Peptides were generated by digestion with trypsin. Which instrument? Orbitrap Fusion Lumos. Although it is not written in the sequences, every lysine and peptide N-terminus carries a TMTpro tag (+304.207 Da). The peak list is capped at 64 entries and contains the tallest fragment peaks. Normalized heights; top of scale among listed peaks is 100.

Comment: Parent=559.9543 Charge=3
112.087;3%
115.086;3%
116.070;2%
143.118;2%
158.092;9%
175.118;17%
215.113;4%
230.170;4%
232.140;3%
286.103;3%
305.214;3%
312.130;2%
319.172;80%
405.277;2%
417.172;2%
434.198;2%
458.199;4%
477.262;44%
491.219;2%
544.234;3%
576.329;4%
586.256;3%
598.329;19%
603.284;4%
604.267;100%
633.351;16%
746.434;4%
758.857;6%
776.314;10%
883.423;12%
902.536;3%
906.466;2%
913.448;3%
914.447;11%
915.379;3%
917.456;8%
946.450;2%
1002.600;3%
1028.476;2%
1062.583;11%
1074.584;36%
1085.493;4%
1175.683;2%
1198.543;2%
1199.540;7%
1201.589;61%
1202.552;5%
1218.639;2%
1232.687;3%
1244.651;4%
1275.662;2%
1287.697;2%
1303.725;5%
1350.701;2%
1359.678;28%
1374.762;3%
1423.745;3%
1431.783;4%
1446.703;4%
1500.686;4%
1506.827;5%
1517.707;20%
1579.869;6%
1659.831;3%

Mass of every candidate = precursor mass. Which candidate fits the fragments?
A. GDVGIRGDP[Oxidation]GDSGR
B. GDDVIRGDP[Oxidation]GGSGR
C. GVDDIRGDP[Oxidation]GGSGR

The peptide is GDVGIRGDP[Oxidation]GDSGR (A). Ion matches (b and y): 17 for A, 7 for B and 6 for C.

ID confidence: strong
Annotated peaks:
  175.118 y1
  232.140 y2
  319.172 y3
  434.198 y4
  491.219 y5
  604.267 y6
  776.314 y8
  1201.589 y12
  477.262 b2
  576.329 b3
  633.351 b4
  746.434 b5
  902.536 b6
  1074.584 b8
  1244.651 b10
  1359.678 b11
  1446.703 b12
  158.092 y1-NH3
  215.113 y2-NH3
  417.172 y4-NH3
  586.256 y6-H2O
  458.199 y9-NH3++
  1028.476 y10-NH3
  1085.493 y11-NH3
  286.103 internal-GDP[Oxidation]
  112.087 imm R-NH3
  305.214 whole tag